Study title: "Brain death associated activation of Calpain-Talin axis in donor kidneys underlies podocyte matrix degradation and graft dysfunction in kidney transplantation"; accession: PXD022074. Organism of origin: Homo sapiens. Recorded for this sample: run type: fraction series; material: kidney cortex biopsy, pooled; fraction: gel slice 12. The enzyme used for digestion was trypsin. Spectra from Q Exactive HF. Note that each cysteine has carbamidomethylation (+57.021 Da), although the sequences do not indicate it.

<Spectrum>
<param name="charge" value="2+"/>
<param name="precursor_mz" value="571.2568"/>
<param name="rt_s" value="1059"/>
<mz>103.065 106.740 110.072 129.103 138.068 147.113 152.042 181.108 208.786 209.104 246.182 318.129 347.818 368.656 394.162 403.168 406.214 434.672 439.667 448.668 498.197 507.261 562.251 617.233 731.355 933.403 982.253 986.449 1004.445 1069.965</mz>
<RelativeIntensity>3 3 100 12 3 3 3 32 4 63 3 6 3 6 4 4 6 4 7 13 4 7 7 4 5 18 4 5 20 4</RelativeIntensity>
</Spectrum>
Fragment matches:
| m/z | ion |
|---|---|
| 110.072 | Imm-H |
| 129.103 | y1-H2O+ |
| 147.113 | y1+ |
| 181.108 | a2+ |
| 209.104 | b2+ |
| 246.182 | y2+ |
| 318.129 | b6++ |
| 368.656 | b7++ |
| 406.214 | y3+ |
| 439.667 | b8-H2O++ |
| 448.668 | b8++ |
| 498.197 | b5+ |
| 507.261 | y4+ |
| 562.251 | prec-H2O++ |
| 731.355 | y6+ |
| 933.403 | y8+ |
| 986.449 | y9-H2O+ |
| 1004.445 | y9+ |
Best match: HASDSHTCVK, 0.99
Elemental formula: C45H72N16O17S | Explained intensity: 88% | Cleavages seen: 8 of 9 | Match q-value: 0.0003 | From protein: Acyl-coenzyme A synthetase ACSM3, mitochondrial (ACSM3, Q53FZ2) | Protein's organism: Homo sapiens